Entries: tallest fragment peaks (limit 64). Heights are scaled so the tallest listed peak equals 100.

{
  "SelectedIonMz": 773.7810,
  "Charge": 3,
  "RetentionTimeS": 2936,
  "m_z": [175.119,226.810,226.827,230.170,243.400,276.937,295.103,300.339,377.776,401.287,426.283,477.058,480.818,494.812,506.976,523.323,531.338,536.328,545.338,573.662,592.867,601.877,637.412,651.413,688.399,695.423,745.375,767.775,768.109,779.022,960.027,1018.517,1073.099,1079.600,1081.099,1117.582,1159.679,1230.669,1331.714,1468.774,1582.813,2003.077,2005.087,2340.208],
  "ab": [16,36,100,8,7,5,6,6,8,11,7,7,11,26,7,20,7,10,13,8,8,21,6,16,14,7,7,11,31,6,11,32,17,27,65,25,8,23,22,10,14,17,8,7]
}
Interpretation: [+304.2071]-K[+304.2071]NHTIVSNESAEIIR (99%)
Mods: a TMTpro tag on the N-terminus and a TMTpro tag on K1; Elemental formula: C88[13C]14H173N25[15N]4O31; Calculated mass: 2318.3203 Da; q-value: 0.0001; Order not fixed by the main ion series: S7-E9, S10-E12
Ions assigned: 175.119 = y1, 401.287 = y3, 426.283 = b2^2+, 494.812 = b3^2+, 536.328 = b4-H2O^2+, 545.338 = b4^2+, 592.867 = b5-H2O^2+, 601.877 = b5^2+, 651.413 = b6^2+, 688.399 = y6, 767.775 = parent-H2O^3+, 768.109 = parent-NH3^3+, 960.027 = b12^2+, 1018.517 = y9, 1117.582 = y10, 1230.669 = y11, 1331.714 = y12, 1468.774 = y13, 1582.813 = y14

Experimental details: Proteolytic enzyme: trypsin. The instrument used was Orbitrap Fusion Lumos.